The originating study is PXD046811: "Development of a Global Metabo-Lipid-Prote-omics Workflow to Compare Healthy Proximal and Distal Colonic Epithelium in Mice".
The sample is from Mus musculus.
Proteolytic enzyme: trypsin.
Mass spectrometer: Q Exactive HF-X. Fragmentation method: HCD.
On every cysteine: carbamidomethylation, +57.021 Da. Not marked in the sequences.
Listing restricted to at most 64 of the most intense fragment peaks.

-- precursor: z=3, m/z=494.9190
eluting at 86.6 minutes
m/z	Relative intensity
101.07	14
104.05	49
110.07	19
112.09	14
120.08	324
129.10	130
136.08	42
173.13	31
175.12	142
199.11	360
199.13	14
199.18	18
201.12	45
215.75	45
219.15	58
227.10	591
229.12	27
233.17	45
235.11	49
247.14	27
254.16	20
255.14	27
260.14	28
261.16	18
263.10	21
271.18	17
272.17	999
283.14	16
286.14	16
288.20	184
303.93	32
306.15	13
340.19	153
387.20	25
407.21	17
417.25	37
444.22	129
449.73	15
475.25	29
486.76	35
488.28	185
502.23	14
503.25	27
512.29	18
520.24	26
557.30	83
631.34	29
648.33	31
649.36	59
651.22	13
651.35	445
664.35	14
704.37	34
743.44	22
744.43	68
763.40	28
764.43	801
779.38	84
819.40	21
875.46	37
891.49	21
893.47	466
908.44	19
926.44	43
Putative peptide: MKFGTVDFLGDPR, firm, 99%
Modified residues: none | Formula: C67H103N17O19S | Calculated monoisotopic mass: 1481.7337 Da | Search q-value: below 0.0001 | Protein: Liver carboxylesterase 1 (Ces1, Q8VCC2) | Location: 300-312 | Taxon: Mus musculus | Residues the ladder does not order: M1-K2, G4-T5
Peak assignments:
- M immonium, 104.05
- R-NH3 immonium, 112.09
- F immonium, 120.08
- y1+, 175.12
- y2-H2O+, 254.16
- y2-NH3+, 255.14
- b2+, 260.14
- y2+, 272.17
- b5++, 283.14
- internal LGD, 286.14
- internal FGT, 306.15
- y3+, 387.20
- b3+, 407.21
- y4+, 444.22
- internal VDFL, 475.25
- y5+, 557.30
- b6+, 664.35
- y6+, 704.37
- b7+, 779.38
- y7+, 819.40
- b8-H2O+, 908.44
- b8+, 926.44